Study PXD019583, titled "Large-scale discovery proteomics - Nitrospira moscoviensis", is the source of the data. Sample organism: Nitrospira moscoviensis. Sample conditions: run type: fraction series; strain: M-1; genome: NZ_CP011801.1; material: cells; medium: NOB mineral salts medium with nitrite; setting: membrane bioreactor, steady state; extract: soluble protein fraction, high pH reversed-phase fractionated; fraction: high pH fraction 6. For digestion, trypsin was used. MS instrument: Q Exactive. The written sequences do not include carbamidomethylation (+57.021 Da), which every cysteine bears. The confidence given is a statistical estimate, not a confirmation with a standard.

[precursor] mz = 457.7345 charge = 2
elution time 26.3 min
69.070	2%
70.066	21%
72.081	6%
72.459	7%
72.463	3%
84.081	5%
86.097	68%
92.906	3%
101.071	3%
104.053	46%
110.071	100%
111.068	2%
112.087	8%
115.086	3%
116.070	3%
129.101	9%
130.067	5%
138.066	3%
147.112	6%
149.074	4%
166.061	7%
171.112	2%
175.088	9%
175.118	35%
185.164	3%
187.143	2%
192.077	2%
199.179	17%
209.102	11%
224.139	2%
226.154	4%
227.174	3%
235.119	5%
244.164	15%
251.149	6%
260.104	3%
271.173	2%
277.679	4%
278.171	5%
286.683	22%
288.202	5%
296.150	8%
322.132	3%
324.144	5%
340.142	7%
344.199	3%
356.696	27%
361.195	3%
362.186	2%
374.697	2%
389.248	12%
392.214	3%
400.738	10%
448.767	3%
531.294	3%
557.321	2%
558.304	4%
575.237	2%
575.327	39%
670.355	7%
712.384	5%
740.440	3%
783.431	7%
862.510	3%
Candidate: MAHWTIR - 0.99
Mods: none; Formula: C41H63N13O9S; Intensity explained: 63%; Backbone bonds with an ion: 6 of 6; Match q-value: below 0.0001; Taxon: Nitrospira moscoviensis
Fragment matches:
86.097	imm L/I
104.053	imm M
110.071	imm H
112.087	imm R-NH3
175.088	a2
175.118	y1
209.102	int(AH)
271.173	y2-NH3
288.202	y2
296.150	int(HW-CO)
322.132	b3-H2O
324.144	int(HW)
340.142	b3
356.696	y5++
389.248	y3
392.214	y6++
557.321	y4-H2O
558.304	y4-NH3
575.327	y4
712.384	y5